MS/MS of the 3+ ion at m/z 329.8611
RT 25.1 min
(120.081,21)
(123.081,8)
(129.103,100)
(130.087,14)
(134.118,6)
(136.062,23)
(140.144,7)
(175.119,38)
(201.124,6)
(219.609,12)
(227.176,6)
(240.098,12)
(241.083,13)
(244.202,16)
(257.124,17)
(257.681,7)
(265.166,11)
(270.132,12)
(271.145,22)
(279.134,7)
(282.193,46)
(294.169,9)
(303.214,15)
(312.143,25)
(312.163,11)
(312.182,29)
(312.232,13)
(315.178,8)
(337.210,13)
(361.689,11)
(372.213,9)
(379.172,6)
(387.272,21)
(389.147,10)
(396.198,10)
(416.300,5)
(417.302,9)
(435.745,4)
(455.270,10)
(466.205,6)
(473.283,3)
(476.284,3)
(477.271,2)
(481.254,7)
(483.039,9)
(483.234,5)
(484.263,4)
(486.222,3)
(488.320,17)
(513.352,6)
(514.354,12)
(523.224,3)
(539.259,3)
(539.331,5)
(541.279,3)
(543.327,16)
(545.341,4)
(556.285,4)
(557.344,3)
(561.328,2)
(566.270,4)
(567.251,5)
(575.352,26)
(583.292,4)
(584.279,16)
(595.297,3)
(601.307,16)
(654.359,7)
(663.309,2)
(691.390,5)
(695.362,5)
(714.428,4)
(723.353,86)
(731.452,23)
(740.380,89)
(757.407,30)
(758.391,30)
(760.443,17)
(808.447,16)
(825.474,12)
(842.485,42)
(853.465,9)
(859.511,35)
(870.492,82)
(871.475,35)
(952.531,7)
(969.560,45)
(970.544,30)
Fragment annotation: y3 +RIV 387.272; y4 +T 488.320; y5 +S 575.352; y6 +R 731.452; y7 +Q 859.511; b2 +QQ 257.124; b5 +RST 601.307; b6 +R 757.407; b7 +I 870.492; b7^2 435.745; y5-H2O 557.344; y6-NH3 714.428; y7-NH3 842.485; b2-NH3 240.098; b3-NH3 396.198; b4-NH3 483.234; b5-H2O 583.292; b5-NH3 584.279; b6-NH3 740.380; b7-NH3 853.465
Peptide call: QQRSTRIV
Confidence: 99%
Theoretical neutral mass: 986.5621 Da; Explained intensity: 33%; Bonds covered: 7 of 7; Protein: Zinc finger protein 512 (ZNF512, Q96ME7); Protein positions: 19-26; Precursor neutral mass: 986.561 Da

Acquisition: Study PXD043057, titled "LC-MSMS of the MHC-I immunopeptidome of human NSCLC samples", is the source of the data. Sample from Homo sapiens. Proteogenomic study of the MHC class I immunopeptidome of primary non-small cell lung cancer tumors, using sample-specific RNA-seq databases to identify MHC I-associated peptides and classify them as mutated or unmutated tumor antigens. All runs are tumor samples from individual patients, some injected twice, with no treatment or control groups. Conditions of this sample: material: lung tumor tissue; clinical group: non-small cell lung carcinoma; extract: MHC class I immunoprecipitation (W6/32), eluted peptides. No protease digestion was performed before the peptides were measured. Mass spectrometer used: orbitrap.